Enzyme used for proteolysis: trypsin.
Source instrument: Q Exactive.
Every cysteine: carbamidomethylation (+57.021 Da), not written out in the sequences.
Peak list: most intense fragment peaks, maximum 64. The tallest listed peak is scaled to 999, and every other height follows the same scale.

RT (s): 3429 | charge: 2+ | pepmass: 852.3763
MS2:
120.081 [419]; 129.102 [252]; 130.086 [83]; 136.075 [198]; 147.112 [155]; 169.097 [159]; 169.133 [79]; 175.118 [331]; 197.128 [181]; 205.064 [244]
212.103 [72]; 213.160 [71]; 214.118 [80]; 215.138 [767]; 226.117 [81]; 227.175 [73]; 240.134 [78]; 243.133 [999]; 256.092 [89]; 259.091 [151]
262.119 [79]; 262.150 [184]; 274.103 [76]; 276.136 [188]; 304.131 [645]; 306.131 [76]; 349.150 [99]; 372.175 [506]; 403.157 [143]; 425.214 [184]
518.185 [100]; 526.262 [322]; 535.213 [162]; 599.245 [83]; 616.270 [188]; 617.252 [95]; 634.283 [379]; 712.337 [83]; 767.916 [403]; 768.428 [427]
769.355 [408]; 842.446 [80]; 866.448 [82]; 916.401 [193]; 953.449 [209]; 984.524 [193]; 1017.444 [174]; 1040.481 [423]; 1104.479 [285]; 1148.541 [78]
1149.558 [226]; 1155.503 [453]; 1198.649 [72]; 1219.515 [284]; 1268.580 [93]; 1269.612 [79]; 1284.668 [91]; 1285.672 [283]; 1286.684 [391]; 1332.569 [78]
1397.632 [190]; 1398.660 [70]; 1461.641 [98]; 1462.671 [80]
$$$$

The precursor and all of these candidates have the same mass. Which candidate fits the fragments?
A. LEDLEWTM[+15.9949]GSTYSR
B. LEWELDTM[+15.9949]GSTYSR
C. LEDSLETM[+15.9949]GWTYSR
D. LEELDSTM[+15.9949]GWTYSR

Answer: D
Compare the matched b and y ions: 8 for A, 6 for B, 10 for C and 14 for D.

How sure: good, 90%
Fragment ions: 175.118 (y1), 262.150 (y2), 425.214 (y3), 526.262 (y4), 712.337 (y5), 769.355 (y6), 916.401 (y7), 1017.444 (y8), 1104.479 (y9), 1219.515 (y10), 1332.569 (y11), 1461.641 (y12), 243.133 (b2), 372.175 (b3), 953.449 (y8-CH4SO), 1040.481 (y9-CH4SO), 1155.503 (y10-CH4SO), 1268.580 (y11-CH4SO), 1397.632 (y12-CH4SO), 215.138 (a2), 136.075 (Imm-Y)